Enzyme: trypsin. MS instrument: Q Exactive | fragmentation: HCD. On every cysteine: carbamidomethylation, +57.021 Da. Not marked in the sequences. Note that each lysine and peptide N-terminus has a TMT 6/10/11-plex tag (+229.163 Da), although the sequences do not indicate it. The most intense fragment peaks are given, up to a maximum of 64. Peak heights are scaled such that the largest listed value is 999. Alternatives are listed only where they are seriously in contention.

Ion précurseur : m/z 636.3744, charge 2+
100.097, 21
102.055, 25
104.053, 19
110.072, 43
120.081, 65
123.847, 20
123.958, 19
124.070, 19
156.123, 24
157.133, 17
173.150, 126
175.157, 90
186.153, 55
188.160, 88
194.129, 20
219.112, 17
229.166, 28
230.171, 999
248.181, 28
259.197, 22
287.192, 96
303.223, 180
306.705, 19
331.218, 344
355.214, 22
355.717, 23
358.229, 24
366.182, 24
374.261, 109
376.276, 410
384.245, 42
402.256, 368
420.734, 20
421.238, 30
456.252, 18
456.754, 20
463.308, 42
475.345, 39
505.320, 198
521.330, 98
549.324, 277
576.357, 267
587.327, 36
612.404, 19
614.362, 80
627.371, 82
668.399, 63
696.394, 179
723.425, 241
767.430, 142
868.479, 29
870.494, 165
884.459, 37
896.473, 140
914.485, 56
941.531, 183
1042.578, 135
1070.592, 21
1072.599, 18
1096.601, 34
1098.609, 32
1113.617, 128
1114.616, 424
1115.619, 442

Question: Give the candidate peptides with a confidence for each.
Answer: TAFFAEK (confidence 99%)

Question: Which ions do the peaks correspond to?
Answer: 102.055: E immonium, 120.081: F immonium, 219.112: AF internal, 230.171: cleaved tag, 303.223: a1, 331.218: b1, 366.182: AFF internal, 374.261: a2, 376.276: y1, 384.245: b2-H2O, 402.256: b2, 505.320: y2, 521.330: a3, 549.324: b3, 576.357: y3, 627.371: parent-H2O^2+, 668.399: a4, 696.394: b4, 723.425: y4, 767.430: b5, 868.479: a6, 870.494: y5, 896.473: b6, 941.531: y6

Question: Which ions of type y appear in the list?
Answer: y1, y2, y3, y4, y5 and y6.

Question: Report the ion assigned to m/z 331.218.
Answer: That's b1 at m/z 331.218, in other words the first residue (T), charge 1+.

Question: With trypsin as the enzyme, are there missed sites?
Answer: None were missed.

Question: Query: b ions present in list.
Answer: b1, b2, b3, b4, b5 and b6.